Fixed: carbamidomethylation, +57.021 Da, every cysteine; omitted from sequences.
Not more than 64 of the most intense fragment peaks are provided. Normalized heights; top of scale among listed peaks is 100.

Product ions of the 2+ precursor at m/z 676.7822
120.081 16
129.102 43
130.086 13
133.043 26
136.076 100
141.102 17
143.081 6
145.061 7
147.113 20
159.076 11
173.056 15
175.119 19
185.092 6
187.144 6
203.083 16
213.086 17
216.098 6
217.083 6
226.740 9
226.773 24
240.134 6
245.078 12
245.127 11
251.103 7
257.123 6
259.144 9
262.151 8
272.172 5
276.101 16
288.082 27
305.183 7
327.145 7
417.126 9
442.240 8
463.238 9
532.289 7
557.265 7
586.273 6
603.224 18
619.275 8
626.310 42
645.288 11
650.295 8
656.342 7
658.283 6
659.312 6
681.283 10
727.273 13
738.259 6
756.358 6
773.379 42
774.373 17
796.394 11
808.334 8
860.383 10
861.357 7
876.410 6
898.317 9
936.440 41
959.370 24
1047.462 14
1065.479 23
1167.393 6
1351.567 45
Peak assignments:
imm F	120.081
y1-H2O	129.102
y1-NH3	130.086
imm C(cam)	133.043
imm Y	136.076
a2	145.061
y1	147.113
b2	173.056
internal DE-CO	217.083
internal DE	245.078
b3	288.082
b4	417.126
y3	463.238
y9^2	619.275
y4	626.310
y5-NH3	756.358
y5	773.379
y6	936.440
y7-H2O	1047.462
y7	1065.479
Best match: N[Deamidated]GDEYFYCRK (confidence 0.99)
Calculated mass: 1351.5503 Da | Precursor error: -0.3 ppm | Explained intensity: 50% | Bonds covered: 8 of 9 | Order not shown by the fragments: C8-R9

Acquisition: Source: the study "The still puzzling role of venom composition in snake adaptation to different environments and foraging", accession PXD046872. Sample conditions: material: venom (pooled per species); extract: in-solution tryptic digest (FASP); setting: wild-caught, Amazon rainforest. The proteins underwent trypsin digestion. Tandem mass spectra were obtained on Orbitrap Exploris 480.